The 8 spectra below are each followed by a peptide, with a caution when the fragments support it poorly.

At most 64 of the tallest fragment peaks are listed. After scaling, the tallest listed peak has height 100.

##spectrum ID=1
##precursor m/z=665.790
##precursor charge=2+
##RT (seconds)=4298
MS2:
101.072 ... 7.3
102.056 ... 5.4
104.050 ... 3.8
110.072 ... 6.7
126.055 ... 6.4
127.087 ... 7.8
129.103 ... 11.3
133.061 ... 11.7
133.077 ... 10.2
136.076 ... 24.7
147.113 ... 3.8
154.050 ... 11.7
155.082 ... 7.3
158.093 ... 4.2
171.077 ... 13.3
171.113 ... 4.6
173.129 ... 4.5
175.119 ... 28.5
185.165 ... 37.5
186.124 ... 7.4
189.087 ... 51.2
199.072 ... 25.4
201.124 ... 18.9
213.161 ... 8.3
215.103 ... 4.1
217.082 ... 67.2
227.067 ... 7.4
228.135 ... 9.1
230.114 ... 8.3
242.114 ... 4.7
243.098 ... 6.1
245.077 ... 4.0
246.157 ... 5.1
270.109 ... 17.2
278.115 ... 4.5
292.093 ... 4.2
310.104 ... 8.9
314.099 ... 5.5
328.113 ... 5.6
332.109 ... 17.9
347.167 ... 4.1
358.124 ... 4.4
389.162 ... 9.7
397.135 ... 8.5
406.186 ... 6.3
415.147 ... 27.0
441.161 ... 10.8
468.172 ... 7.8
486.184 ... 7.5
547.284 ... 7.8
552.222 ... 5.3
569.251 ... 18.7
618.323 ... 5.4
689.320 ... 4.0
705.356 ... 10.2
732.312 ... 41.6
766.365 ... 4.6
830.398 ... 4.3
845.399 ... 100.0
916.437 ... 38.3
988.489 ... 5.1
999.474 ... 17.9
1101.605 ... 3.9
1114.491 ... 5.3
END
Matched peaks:
ion	m/z
y1 +R	175.12
y2 +A	246.16
y3 +C(cam)	406.19
y4 +Y	569.25
y5 +Y	732.31
y6 +L	845.40
y7 +A	916.44
y8 +T(-h2o)	999.47
y9 +D	1114.49
b2 +SE	217.08
b3 +D	332.11
b4 +T(-h2o)	415.15
b5 +A	486.18
y1-NH3	158.09
y3-NH3	389.16
y4-NH3	552.22
b2-H2O	199.07
b3-H2O	314.10
b4-H2O	397.14
b5-H2O	468.17
a2	189.09
internal T(-h2o)A-CO	127.09
internal T(-h2o)A	155.08
internal ED-H2O	227.07
internal ED	245.08
internal DT(-h2o)A	270.11
internal EDT(-h2o)-H2O	310.10
internal EDT(-h2o)	328.11
imm E	102.06
imm Y	136.08
Call: SEDT(-h2o)ALYYC(cam)AR
Chance of being right: 0.45
Next best: SEDT(-h2o)AIYYC(cam)AR, probability 0.45

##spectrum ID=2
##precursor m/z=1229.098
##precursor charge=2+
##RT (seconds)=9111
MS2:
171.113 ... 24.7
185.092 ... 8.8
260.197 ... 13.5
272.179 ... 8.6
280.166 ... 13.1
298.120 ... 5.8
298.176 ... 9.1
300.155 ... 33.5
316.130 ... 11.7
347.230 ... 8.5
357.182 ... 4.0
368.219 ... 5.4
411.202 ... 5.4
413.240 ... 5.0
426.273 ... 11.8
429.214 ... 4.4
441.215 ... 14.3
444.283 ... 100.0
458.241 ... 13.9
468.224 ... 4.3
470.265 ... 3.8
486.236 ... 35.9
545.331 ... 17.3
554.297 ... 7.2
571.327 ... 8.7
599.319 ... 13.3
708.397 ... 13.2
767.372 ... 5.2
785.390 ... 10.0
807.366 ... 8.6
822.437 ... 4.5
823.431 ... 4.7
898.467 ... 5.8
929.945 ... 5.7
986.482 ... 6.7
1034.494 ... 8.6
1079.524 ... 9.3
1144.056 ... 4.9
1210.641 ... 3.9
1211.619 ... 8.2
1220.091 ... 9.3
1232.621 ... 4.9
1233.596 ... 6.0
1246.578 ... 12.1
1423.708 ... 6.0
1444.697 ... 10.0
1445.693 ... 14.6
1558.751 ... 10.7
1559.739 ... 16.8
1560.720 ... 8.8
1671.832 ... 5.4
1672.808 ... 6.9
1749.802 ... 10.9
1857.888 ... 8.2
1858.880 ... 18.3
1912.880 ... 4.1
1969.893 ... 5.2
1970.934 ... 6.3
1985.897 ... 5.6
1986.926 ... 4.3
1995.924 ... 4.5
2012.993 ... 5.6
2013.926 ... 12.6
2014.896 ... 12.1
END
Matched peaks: none made
Call: unidentified

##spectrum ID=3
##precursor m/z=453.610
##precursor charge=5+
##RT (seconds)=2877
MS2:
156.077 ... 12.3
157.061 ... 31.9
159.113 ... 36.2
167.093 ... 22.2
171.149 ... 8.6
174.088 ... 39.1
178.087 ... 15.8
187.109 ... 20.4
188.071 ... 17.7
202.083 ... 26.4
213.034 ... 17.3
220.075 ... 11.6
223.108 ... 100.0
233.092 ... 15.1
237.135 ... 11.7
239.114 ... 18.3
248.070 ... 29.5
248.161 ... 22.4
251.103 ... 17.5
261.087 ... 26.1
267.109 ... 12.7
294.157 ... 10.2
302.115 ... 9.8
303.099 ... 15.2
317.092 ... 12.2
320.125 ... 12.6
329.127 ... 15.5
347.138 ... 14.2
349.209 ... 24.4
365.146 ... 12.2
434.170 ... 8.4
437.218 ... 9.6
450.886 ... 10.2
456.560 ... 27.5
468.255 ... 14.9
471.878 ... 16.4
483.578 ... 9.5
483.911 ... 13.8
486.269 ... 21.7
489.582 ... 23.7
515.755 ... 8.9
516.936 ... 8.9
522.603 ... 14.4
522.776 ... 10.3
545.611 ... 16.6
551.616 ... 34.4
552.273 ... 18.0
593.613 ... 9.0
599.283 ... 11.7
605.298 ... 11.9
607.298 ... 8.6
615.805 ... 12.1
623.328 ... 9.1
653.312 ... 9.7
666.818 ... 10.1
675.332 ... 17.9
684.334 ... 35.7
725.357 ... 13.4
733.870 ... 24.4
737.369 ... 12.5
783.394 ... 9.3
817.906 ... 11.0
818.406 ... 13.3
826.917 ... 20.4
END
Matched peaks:
ion	m/z
y2 +TK	248.16
y3 +T	349.21
y4 +H	486.27
y5 +H	623.33
y6 +N	737.37
y8++ +LH(cam)	522.78
y10++ +EG	615.81
y11++ +H	684.33
y11+++	456.56
y12++ +V	733.87
y12+++	489.58
y13+++ +V	522.60
y14++ +S	826.92
y14+++	551.62
b2 +NS	202.08
b3 +Y	365.15
y4-H2O	468.26
y11-H2O++	675.33
y12-NH3++	725.36
y14-H2O++	817.91
y14-NH3++	818.41
b3-H2O	347.14
b4-H2O	434.17
a2	174.09
internal SV-CO	159.11
internal SV	187.11
internal SC(cam)-CO	220.08
internal SY-CO	223.11
internal SY-H2O	233.09
internal VH	237.14
internal HT	239.11
internal SC(cam)	248.07
internal SY	251.10
internal HE	267.11
internal HEGL	437.22
Call: NSYSC(cam)SVVHEGLH(cam)NHHTTK
Chance of being right: 0.40
Next best: NSYSC(cam)SVVHE(cam)GLHNHHTTK, probability 0.30; NSYSC(cam)SVVH(cam)EGLHNHHTTK, probability 0.05; anything else, probability 0.25

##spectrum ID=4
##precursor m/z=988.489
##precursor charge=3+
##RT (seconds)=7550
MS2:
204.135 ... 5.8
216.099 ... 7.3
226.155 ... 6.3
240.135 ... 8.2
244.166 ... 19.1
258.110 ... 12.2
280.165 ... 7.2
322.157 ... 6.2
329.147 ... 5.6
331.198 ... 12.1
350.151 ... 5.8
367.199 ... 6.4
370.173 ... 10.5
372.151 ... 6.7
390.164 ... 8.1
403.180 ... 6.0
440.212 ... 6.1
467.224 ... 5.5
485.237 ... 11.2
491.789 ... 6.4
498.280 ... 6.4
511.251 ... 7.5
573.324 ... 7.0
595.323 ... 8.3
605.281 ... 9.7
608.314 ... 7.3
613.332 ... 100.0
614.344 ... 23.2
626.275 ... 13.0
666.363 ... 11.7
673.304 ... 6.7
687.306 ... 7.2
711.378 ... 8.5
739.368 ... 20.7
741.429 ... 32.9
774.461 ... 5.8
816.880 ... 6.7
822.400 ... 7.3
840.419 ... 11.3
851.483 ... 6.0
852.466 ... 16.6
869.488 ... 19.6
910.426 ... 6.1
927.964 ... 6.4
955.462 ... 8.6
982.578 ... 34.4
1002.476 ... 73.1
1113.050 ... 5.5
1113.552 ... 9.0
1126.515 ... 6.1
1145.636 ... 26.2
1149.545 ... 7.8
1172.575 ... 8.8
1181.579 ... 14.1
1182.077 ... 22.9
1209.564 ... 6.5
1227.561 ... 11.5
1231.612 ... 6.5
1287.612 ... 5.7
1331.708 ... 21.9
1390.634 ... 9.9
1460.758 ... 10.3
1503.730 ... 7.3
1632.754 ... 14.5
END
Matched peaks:
ion	m/z
y2 +PK	244.17
y3 +S	331.20
y6 +PGQ	613.33
y7 +K	741.43
y8 +Q	869.49
y9 +L	982.58
y9++	491.79
y10 +Y	1145.64
y10++	573.32
y11 +W	1331.71
y11++	666.36
y12 +E	1460.76
y19++	1113.05
y20++ +H	1181.58
b4	390.16
b7 +IVH	739.37
b8 +T	840.42
b9 +N(deam)	955.46
b11 +GN	1126.52
b12 +T	1227.56
b13 +Y	1390.63
b14 +L	1503.73
b15 +E	1632.75
b15++	816.88
y2-H2O	226.16
y6-H2O	595.32
y8-H2O	851.48
y8-NH3	852.47
y20-H2O++	1172.58
b4-H2O	372.15
b5-H2O	485.24
b12-H2O	1209.56
b12-H2O++	605.28
b13-NH3++	687.31
a7	711.38
internal SQ	216.10
internal WY-CO	322.16
internal WY	350.15
internal PGQS	370.17
internal PGQSP	467.22
y19++ isotope	1113.55
y20++ isotope	1182.08
Call: SSQSIVHTN(deam)GNTYLEWYLQKPGQSPK
Chance of being right: 0.90
Next best: SSQSIVHTNGN(deam)TYLEWYLQKPGQSPK, probability 0.10
Molecular formula: C132H199N35O43

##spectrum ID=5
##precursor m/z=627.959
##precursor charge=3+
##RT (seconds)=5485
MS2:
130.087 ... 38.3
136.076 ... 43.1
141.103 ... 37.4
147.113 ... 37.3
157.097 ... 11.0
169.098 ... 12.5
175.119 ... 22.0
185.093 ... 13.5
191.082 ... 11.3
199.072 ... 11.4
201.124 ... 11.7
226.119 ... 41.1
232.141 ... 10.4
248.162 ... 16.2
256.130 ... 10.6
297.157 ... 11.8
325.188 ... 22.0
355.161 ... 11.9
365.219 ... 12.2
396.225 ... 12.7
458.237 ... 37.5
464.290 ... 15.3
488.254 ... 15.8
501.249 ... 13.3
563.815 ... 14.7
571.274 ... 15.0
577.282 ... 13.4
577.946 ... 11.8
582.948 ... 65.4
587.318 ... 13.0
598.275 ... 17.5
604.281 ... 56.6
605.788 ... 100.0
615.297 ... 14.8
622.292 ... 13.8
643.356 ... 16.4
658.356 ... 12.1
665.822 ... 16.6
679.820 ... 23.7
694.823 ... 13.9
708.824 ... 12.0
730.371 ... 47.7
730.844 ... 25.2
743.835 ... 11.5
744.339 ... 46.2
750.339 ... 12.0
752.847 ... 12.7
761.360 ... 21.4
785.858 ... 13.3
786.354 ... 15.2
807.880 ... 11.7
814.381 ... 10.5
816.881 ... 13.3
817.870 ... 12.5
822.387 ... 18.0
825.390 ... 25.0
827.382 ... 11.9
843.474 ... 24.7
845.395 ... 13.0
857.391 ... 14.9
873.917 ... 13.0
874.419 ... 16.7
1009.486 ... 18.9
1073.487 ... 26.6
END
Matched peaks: none made
Call: unknown

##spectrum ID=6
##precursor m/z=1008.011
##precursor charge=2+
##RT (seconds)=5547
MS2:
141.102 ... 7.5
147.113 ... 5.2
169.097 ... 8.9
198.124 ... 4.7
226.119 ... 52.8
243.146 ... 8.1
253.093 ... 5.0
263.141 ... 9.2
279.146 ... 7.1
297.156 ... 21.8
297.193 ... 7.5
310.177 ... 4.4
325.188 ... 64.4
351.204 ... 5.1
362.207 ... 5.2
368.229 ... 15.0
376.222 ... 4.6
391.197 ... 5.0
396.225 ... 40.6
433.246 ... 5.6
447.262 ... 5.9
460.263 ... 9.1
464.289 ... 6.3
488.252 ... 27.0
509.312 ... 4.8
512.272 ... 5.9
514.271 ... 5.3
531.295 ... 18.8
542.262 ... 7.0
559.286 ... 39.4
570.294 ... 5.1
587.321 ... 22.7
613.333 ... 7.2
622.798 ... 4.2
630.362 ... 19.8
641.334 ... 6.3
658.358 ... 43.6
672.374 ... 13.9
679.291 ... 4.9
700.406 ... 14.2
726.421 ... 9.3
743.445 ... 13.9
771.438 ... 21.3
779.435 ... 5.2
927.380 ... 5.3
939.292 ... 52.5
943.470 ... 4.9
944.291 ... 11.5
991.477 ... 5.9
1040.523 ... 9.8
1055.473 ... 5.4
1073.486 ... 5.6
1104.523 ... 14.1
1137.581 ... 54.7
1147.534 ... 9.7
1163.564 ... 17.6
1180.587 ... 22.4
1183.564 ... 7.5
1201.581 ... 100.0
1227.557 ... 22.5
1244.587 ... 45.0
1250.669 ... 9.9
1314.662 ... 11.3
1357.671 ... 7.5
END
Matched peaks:
ion	m/z
y1 +K	147.11
y9	1147.53
y10 +P	1244.59
y10++	622.80
y11 +L	1357.67
b2 +AP	169.10
b3 +Q	297.16
b4 +V	396.23
b5 +Y	559.29
b6 +V	658.36
b7 +L	771.44
y10-CH4SO	1180.59
y10-NH3	1227.56
b3-H2O	279.15
b5-NH3	542.26
b6-NH3	641.33
a2	141.10
a4	368.23
a5	531.30
a6	630.36
a7	743.45
internal PQV	325.19
internal VYV	362.21
internal YVL	376.22
internal QVY	391.20
internal PQVY	488.25
internal PQVYV	587.32
internal PPPEEE	679.29
internal PQVYVL	700.41
Call: APQVYVLPPPEEEM(ox)TK(carb)K
Chance of being right: 0.60
Next best: APQVYVLPP(ox)PEEEMTK(carb)K, probability 0.05; APQVYVLPPP(ox)EEEMTK(carb)K, probability 0.05; APQVYVLPPPEEEM(ox)TKK(carb), probability 0.05; anything else, probability 0.25

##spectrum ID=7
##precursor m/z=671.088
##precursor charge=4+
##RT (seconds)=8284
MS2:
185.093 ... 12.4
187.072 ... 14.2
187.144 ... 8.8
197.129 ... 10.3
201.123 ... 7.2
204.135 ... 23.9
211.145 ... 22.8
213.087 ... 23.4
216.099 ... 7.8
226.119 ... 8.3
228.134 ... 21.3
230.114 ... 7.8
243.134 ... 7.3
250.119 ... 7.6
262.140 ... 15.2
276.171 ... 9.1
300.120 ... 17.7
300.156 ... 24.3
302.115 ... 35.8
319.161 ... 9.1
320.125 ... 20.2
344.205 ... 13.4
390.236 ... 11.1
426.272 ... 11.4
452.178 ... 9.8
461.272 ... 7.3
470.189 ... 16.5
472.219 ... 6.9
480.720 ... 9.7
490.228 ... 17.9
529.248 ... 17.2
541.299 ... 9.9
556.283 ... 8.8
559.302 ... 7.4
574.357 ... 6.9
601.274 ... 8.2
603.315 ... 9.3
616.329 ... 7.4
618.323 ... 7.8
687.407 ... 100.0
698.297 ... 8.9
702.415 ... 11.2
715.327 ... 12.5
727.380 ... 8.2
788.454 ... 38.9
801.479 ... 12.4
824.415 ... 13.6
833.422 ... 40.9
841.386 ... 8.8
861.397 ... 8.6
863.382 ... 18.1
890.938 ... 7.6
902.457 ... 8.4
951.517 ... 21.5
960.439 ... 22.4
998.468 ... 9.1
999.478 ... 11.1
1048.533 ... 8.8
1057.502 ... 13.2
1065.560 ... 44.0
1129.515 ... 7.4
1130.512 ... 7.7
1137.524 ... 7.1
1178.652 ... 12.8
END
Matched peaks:
ion	m/z
y2 +DK	262.14
y3 +K	390.24
y6 +PSL	687.41
y6++	344.21
y7 +T	788.45
y8 +Y	951.52
y9 +N	1065.56
y10 +I	1178.65
y13++ +SST	727.38
y15++ +PD	833.42
b3 +GLE	300.16
b4 +W(kyn)	490.23
b5 +I	603.32
b8 +GEI	902.46
y9-NH3	1048.53
y15-H2O++	824.42
b4-H2O	472.22
b9-NH3	999.48
internal PS	185.09
internal GE	187.07
internal SL	201.12
internal PD	213.09
internal IN	228.13
internal LE	243.13
internal PDS	300.12
internal EW(kyn)-H2O	302.12
internal EW(kyn)	320.13
internal PSLK	426.27
internal PSLKD	541.30
Call: GLEW(kyn)IGEINPDSSTINYTPSLKDK
Chance of being right: 0.90
Molecular formula: C118H185N29O42

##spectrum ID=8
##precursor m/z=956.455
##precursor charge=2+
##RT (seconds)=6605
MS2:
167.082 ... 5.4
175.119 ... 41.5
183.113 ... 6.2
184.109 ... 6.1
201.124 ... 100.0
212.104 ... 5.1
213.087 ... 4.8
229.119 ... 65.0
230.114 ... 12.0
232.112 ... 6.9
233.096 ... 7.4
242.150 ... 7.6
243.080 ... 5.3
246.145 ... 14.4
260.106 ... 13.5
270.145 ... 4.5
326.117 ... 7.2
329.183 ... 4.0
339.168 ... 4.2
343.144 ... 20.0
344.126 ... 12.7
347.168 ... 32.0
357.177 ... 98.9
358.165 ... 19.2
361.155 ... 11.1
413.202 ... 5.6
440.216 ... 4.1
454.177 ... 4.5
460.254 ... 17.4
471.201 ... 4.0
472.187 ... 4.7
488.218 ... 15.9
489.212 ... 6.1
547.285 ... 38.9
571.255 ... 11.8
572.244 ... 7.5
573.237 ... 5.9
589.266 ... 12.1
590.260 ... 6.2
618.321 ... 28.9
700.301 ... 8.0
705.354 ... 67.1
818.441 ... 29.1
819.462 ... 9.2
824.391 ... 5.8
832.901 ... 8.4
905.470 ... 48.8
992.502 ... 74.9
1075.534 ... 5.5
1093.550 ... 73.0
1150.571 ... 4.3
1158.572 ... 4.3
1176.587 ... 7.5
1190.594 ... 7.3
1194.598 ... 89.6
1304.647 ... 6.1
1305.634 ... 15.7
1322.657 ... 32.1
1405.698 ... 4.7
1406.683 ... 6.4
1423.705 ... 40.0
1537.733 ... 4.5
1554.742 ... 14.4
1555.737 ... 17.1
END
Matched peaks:
ion	m/z
y1 +R	175.12
y3 +GD	347.17
y4 +L	460.25
y5 +S	547.29
y6 +A	618.32
y7 +S	705.35
y8 +L	818.44
y9 +S	905.47
y10 +S	992.50
y11 +T	1093.55
y12 +T	1194.60
y13 +Q	1322.66
y14 +T	1423.71
y15 +M	1554.74
b2 +DI	229.12
b3 +Q	357.18
b4 +M	488.22
b5 +T	589.27
y11-H2O	1075.53
y12-H2O	1176.59
y13-H2O	1304.65
y13-NH3	1305.63
y14-H2O	1405.70
y14-NH3	1406.68
y16-H2O++	832.90
b3-H2O	339.17
b5-H2O	571.26
b5-NH3	572.24
b6-NH3	700.30
a2	201.12
a3	329.18
internal TQ-H2O	212.10
internal TQ	230.11
internal QM-CO	232.11
internal MT	233.10
internal IQ	242.15
internal QM	260.11
internal QMT-H2O	343.14
internal QMT	361.16
internal QMTQ	489.21
y15 isotope	1555.74
Call: DIQMTQTTSSLSASLGDR with an M+1 precursor
Chance of being right: 0.90
Molecular formula: C76H131N23O32S

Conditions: Protein digestion was performed with trypsin. Fragmentation by HCD; spectra measured on Q Exactive HF.